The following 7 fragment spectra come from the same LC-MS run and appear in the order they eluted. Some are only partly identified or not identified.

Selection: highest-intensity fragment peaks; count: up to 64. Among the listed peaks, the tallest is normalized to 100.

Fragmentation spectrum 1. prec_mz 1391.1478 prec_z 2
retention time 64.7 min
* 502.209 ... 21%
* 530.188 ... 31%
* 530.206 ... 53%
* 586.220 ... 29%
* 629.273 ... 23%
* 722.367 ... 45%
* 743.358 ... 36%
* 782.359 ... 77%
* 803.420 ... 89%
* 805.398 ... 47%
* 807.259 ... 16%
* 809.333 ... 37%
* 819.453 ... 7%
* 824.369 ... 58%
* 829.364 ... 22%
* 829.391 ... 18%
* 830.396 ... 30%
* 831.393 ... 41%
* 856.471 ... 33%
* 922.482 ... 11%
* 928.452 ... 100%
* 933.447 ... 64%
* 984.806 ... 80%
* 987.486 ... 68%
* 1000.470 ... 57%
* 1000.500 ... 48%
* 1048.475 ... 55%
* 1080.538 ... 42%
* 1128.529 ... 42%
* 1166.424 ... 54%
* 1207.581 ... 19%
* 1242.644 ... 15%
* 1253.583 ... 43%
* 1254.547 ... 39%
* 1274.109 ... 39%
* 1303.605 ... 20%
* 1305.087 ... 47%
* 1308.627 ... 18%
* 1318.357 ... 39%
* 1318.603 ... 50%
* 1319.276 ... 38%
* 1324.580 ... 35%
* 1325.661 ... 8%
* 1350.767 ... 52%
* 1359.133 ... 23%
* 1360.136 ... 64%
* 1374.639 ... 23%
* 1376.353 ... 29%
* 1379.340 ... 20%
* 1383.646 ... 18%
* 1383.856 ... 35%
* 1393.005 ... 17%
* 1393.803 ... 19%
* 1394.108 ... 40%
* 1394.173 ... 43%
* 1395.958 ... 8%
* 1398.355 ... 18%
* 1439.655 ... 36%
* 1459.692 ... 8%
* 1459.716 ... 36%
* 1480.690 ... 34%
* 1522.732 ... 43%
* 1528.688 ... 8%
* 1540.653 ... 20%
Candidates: none found

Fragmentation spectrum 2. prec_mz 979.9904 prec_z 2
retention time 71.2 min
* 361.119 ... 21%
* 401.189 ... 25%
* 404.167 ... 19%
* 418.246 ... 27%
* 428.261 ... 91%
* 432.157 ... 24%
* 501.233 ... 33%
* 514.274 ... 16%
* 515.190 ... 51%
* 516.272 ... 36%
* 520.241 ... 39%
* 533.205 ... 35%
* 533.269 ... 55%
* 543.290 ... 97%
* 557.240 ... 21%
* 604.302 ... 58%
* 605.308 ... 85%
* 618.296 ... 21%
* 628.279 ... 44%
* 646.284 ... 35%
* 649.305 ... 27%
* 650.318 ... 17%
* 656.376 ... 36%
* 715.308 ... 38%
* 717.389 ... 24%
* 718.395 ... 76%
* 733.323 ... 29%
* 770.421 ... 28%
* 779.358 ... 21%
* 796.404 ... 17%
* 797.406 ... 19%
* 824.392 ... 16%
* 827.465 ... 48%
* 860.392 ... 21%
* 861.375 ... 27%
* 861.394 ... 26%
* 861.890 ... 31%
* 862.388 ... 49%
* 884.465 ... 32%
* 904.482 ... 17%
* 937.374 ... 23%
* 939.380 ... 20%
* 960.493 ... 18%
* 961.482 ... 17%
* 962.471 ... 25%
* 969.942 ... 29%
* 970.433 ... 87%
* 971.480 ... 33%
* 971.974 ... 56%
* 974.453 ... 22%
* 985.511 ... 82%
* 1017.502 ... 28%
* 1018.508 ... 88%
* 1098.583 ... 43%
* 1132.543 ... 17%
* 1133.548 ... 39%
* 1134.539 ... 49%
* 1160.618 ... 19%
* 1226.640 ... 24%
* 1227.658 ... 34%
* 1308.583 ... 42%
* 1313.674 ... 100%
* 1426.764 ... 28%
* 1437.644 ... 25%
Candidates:
1. C(+71.04)ADATLSQITNNIDPVGR (0.99)
Termini: one end was not made by the enzyme | Order not fixed by the main ion series: C1-D3, P15-R18
Fragment annotation: y4 428.261; y5 543.290; y6 656.376; y7 770.421; y8 884.465; y9 985.511; y10 1098.583; y11 1226.640; y12 1313.674; y13 1426.764; b3 361.119; b4 432.157; b5 533.205; b6 646.284; b7 733.323; b8 861.375; b9 974.453; y11-NH3(2+) 605.308; b5-H2O 515.190; b6-H2O 628.279; b7-H2O 715.308; a6 618.296; precursor-NH3(2+) 971.480; precursor-NH3(2+) iso1 971.974

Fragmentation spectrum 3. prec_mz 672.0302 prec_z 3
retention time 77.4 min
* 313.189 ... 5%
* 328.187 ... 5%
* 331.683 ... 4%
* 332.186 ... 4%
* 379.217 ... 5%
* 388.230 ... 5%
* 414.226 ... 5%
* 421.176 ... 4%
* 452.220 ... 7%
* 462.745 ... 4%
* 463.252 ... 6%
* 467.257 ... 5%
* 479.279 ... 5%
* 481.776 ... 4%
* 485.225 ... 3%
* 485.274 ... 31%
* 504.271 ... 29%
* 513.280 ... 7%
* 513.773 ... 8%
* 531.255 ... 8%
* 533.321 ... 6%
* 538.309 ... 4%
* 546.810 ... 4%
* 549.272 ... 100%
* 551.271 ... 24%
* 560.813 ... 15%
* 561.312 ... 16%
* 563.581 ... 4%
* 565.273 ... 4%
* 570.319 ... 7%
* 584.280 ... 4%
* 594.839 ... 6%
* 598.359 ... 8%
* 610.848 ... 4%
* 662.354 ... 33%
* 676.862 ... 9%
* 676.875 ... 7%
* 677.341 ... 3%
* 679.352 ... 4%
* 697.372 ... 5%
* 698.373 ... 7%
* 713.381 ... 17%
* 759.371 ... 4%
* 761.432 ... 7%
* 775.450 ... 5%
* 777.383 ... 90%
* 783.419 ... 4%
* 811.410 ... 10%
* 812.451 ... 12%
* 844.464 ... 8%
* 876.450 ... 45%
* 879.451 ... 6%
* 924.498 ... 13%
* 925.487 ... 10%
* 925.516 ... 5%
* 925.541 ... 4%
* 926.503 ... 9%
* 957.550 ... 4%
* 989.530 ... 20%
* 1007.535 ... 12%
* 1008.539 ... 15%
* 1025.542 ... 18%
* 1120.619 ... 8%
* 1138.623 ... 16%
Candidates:
1. YSPHVLNLTLVDLPGM(+15.99)TK (0.65)
2. YSPHVLNLTLVDLP(+15.99)GMTK (0.35)
The peaks do not settle the modification site.
Fragment annotation for the first candidate: y4 452.220; y5 549.272; y6 662.354; y6(2+) 331.683; y7 777.383; y8 876.450; y9 989.530; b5 584.280; b6 697.372; b7 811.410; b8 924.498; b8(2+) 462.745; b9 1025.542; b9(2+) 513.280; b10 1138.623; b12(2+) 676.862; y5-CH4SO 485.274; y5-H2O 531.255; y6-CH4SO 598.359; y7-CH4SO 713.381; y7-H2O 759.371; y8-CH4SO 812.451; y9-CH4SO 925.541; b6-H2O 679.352; b9-H2O 1007.535; b9-H2O(2+) 504.271; b10-H2O 1120.619; b10-H2O(2+) 560.813; b10-NH3(2+) 561.312; b11-NH3(2+) 610.848; b17-H2O(2+) 925.487; a7 783.419; int. LVD 328.187; b9-H2O iso1 1008.539

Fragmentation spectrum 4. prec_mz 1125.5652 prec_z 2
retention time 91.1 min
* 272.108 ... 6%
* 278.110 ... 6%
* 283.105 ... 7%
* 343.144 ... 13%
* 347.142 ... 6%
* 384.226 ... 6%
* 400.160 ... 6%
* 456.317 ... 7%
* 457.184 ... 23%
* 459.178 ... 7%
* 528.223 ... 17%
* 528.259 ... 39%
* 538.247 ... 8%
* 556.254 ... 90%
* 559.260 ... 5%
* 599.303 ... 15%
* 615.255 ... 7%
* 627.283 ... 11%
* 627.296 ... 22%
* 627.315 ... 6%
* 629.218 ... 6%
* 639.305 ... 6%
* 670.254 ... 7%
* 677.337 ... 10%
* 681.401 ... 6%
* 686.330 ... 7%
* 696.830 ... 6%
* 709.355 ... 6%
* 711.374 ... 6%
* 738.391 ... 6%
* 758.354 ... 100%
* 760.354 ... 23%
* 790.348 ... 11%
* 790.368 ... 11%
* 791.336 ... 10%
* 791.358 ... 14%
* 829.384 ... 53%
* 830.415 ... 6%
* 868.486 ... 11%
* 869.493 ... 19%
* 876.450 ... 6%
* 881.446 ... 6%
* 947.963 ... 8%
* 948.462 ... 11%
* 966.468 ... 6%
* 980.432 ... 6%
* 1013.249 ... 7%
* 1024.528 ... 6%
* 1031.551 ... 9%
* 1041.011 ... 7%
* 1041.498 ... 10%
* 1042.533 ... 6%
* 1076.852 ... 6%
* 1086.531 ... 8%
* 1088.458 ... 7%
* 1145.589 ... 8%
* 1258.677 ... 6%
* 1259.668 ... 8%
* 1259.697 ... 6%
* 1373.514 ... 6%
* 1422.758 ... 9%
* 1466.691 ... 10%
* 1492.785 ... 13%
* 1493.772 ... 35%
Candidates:
1. IVGNSGLNIYNLYAPC(+71.04)AGGVPS (0.90)
Termini: one end was not made by the enzyme | Order not fixed by the main ion series: I1-N4, S5-I9, P15-S22
Fragment annotation: y8 758.354; y9 829.384; b4 384.226; b9 868.486; b10 1031.551; b11 1145.589; b12 1258.677; b14 1492.785; int. APC(+71.04) 343.144; int. PC(+71.04)AGG 457.184; int. PC(+71.04)AGGV 556.254

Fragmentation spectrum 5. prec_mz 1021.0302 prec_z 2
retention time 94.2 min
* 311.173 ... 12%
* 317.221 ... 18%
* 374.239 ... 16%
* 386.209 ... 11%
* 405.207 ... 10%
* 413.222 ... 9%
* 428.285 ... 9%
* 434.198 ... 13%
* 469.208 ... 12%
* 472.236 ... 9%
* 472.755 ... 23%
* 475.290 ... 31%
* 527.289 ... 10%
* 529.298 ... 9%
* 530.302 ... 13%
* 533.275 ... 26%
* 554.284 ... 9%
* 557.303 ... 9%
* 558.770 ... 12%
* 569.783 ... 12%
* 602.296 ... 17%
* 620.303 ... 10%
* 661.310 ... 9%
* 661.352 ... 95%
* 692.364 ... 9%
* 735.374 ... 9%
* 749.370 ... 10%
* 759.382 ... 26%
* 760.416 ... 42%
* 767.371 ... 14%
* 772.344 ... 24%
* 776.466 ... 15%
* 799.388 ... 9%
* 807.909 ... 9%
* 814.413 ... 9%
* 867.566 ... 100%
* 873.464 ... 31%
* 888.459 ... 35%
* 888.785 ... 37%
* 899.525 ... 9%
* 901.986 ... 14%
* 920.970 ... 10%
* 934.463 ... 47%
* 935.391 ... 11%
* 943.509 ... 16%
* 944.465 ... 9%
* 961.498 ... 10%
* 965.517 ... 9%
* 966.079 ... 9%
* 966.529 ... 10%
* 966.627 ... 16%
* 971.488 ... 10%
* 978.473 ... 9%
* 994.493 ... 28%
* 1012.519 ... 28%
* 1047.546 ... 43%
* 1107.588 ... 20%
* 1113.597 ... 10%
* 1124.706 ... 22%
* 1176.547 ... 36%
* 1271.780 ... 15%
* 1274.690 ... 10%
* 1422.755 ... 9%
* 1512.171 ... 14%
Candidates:
1. VTQGFSFNILC(+71.04)VGETGIGK (0.99)
Termini: one end was not made by the enzyme | Order not fixed by the main ion series: Q3-G4, N8-I9, G13-E14, I17-K19
Fragment annotation: y3 317.221; y4 374.239; y5 475.290; y7 661.352; y8 760.416; y9 934.463; y10 1047.546; y12 1274.690; y17(2+) 920.970; y18(2+) 971.488; b4 386.209; b5 533.275; b6 620.303; b7 767.371; b9 994.493; b10 1107.588; b3-H2O 311.173; b6-H2O 602.296; b7-H2O 749.370; precursor-NH3(2+) 1012.519

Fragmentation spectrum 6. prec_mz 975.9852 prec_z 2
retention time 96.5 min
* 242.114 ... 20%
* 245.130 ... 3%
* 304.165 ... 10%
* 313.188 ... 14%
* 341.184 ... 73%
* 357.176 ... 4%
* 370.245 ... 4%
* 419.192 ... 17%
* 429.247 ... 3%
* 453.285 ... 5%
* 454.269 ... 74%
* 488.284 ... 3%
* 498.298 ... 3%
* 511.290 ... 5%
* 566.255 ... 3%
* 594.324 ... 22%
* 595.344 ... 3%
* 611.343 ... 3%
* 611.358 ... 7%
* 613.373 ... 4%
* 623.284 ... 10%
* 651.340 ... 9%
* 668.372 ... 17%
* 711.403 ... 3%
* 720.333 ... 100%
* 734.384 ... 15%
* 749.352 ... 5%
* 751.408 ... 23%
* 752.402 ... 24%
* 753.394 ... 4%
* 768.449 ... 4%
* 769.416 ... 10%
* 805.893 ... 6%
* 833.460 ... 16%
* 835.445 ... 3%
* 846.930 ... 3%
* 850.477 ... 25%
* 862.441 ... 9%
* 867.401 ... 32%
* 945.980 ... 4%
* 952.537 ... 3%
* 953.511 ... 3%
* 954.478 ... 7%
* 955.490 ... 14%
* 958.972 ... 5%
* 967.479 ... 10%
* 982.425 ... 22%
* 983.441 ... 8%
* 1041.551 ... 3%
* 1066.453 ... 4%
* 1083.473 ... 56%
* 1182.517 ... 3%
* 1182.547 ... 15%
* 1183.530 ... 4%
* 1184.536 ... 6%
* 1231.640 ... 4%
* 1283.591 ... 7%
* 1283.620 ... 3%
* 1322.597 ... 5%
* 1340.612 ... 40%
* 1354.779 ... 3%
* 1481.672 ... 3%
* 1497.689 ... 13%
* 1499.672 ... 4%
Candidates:
1. (+43.01)-AQVLRGTVTDFPGFDER (0.90)
Order not fixed by the main ion series: A1-R5, E16-R17
Fragment annotation: y2 304.165; y3 419.192; y4 566.255; y5 623.284; y6 720.333; y7 867.401; y8 982.425; y9 1083.473; y10 1182.547; y11 1283.591; y12 1340.612; b5 611.358; b6 668.372; b7 769.416; b11 1231.640; y9-NH3 1066.453; y12-H2O 1322.597; b5-NH3 594.324; b7-H2O 751.408; b7-NH3 752.402; b8-H2O 850.477; b9-NH3 952.537; precursor-NH3(2+) 967.479; int. FP 245.130

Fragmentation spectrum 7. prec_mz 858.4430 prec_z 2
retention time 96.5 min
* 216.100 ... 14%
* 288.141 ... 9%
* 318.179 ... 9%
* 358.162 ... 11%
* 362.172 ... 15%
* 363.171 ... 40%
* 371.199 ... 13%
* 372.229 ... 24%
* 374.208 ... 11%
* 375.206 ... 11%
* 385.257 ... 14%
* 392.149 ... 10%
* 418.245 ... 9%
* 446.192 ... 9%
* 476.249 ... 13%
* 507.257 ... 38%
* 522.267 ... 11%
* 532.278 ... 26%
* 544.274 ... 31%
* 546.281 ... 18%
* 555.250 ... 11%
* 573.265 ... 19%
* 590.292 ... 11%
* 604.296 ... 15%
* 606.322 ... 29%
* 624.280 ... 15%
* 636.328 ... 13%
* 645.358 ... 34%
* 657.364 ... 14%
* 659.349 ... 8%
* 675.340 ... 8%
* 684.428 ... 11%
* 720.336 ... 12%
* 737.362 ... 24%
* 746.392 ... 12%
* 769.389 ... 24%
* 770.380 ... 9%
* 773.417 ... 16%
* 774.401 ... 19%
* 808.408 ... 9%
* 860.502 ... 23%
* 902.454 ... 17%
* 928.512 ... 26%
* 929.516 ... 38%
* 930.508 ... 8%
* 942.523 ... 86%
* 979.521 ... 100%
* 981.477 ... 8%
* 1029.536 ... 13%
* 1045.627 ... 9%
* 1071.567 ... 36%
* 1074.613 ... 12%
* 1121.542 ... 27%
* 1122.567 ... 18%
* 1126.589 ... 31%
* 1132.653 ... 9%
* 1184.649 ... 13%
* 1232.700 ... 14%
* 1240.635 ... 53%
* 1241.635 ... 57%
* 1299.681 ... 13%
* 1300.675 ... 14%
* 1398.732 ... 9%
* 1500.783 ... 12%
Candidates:
1. SQFINFPIYVWSSK (0.99)
Termini: one end was not made by the enzyme | Order not fixed by the main ion series: S1-Q2, P7-I8, W11-K14
Fragment annotation: y4 507.257; y5 606.322; y6 769.389; y8 979.521; y9 1126.589; y10 1240.635; y12 1500.783; b2 216.100; b3 363.171; b4 476.249; b5 590.292; b6 737.362; b5-NH3 573.265; b6-NH3 720.336; int. PIY 374.208; int. FINF 522.267; int. PIYVW 659.349; y10 iso1 1241.635

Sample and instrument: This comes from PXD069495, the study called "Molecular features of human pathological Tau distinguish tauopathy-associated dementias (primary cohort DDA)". Sample species: Homo sapiens. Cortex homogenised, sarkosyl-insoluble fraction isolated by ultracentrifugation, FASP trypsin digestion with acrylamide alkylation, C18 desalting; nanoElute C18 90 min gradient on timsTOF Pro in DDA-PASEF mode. For digestion, trypsin was used. The mass spectrometer was timsTOF Pro.